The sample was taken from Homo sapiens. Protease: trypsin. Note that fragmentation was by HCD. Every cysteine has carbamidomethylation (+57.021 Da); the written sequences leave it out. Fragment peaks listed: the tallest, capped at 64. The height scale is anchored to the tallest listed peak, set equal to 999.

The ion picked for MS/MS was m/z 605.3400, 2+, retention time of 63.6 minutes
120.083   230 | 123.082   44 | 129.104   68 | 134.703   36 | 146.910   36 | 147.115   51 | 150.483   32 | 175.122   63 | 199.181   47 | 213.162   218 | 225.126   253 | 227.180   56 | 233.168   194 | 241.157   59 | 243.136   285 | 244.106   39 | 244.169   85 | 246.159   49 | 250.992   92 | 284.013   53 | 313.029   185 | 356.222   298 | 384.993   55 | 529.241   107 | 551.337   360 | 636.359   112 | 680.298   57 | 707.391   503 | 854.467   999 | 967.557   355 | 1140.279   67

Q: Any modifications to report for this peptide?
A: Yes: acetylation on the N-terminus.

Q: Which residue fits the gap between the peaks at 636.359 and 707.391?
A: The residue mass of alanine (A) is 71.037, which matches the gap of 71.032.

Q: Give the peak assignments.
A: y1+ +R (175.122); y2+ +A (246.159); y5+ +NYI (636.359); y6+ +A (707.391); y7+ +F (854.467); y8+ +I (967.557); b2+ +(ac)-SI (243.136); b3+ +I (356.222); b2-H2O+ (225.126); int(II-CO) (199.181); int(II) (227.180); immonium F (120.083)

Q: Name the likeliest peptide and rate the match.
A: (ac)-SIIFANYIAR (near certain)

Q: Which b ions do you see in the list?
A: b2 and b3.